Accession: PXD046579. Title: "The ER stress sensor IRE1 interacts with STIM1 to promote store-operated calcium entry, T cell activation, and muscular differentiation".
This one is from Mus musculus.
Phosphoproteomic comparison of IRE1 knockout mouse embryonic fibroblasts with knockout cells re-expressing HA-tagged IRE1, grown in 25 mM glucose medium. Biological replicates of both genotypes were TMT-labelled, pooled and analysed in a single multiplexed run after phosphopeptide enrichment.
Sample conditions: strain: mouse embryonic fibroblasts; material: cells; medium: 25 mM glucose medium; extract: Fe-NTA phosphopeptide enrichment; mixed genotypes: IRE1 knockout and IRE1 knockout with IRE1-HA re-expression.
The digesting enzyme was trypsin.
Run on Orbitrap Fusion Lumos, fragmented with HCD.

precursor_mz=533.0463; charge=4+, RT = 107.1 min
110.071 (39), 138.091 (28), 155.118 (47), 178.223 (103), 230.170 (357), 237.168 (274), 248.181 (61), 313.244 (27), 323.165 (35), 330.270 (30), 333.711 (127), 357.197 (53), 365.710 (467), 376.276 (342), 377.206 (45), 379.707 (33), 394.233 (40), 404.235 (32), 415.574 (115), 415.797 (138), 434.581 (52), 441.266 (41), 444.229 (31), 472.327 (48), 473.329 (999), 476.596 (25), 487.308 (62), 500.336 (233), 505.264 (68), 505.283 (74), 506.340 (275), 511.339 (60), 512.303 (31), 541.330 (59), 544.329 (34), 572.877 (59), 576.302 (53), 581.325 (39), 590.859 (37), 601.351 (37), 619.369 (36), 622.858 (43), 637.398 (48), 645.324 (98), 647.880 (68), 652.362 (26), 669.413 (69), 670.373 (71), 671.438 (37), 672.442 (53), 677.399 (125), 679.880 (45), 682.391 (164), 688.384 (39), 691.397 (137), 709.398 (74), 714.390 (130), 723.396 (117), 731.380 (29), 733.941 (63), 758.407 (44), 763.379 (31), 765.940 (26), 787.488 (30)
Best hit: [+229.1629]-M[+15.9949]QAS[+79.9663]IEK[+229.1629]GGSLPK[+229.1629] 0.99
Monoisotopic mass: 2128.1572 Da
Bond coverage: 8 of 12
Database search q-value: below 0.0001
Matched peaks: cleaved tag = 230.17, y2^2 = 237.17, y1 = 376.28, b1 = 377.21, b2-64 = 441.27, y2 = 473.33, b2 = 505.26, b3-64 = 512.30, internal-EK[+229.1629]G = 544.33, y7^2 = 572.88, b3 = 576.30, internal-EK[+229.1629]GG = 601.35, b7-98^2 = 622.86, y8^2 = 637.40, b4-98 = 645.32, b9-98^2 = 679.88, b10-98^2 = 723.40, b5-98 = 758.41, b10-18^2 = 763.38, y6 = 787.49